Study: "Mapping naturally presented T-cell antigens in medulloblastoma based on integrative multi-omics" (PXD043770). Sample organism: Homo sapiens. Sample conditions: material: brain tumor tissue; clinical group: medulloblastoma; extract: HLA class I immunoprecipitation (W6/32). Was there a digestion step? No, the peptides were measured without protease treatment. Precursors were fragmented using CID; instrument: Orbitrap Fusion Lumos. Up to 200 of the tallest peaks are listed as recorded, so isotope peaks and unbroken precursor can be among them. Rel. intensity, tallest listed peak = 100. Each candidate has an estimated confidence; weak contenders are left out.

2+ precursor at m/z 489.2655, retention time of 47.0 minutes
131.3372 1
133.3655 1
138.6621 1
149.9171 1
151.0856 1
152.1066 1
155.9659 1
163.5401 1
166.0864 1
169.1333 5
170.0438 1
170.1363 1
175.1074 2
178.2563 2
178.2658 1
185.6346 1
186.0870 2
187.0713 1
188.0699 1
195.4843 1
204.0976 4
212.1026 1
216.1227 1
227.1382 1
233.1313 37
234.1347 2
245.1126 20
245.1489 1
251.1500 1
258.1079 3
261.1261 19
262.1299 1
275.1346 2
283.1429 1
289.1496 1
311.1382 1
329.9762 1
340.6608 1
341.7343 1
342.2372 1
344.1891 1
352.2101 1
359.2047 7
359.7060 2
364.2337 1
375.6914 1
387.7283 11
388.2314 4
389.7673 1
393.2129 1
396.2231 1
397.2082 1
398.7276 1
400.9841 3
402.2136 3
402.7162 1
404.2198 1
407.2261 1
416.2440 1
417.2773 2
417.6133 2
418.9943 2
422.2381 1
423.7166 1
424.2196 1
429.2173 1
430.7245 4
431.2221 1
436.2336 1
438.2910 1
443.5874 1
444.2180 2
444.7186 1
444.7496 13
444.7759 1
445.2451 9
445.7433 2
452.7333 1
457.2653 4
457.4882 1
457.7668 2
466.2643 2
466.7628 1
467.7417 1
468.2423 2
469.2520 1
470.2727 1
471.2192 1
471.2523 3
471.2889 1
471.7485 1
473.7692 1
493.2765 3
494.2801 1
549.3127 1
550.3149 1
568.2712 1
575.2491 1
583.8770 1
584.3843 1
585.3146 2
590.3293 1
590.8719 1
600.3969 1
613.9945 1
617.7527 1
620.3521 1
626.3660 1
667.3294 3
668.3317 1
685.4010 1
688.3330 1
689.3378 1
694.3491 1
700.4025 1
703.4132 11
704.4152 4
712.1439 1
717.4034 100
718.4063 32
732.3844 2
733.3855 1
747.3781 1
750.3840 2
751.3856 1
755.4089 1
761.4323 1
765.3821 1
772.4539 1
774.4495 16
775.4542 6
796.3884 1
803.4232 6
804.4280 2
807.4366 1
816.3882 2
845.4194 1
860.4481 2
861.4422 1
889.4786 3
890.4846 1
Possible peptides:
  M(ox)IPARFAGV | firm
Elemental formula: C44H72N12O11S | Bond coverage: 7 of 8 | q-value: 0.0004 | From protein: von Willebrand factor (VWF, P04275) | Protein's organism: Homo sapiens | Neutral mass: 976.516 Da
Marked peaks: y2+ at 175.1074, y4+ at 393.2129, y5+ at 549.3127, y6+ at 620.3521, y7+ at 717.4034, y7++ at 359.2047, b2+ at 261.1261, b4+ at 429.2173, b5+ at 585.3146, b6+ at 732.3844, b7+ at 803.4232, b7++ at 402.2136, b8+ at 860.4481, b8++ at 430.7245, a2+ at 233.1313, precursor-CH4SO++ at 457.2653, a2+ isotope at 234.1347, b2+ isotope at 262.1299, y7++ isotope at 359.7060, b7++ isotope at 402.7162, b8++ isotope at 431.2221, precursor-CH4SO++ isotope at 457.7668, y5+ isotope at 550.3149, y7+ isotope at 718.4063, b6+ isotope at 733.3855, b7+ isotope at 804.4280
Likely co-fragmented peptide: HLIEPLANA (2+), giving y2+ at 204.0976, b2+ at 251.1500, y3+ at 275.1346, b3+ at 364.2337, b4+ at 493.2765, b5+ at 590.3293, b6+ at 703.4132, b7+ at 774.4495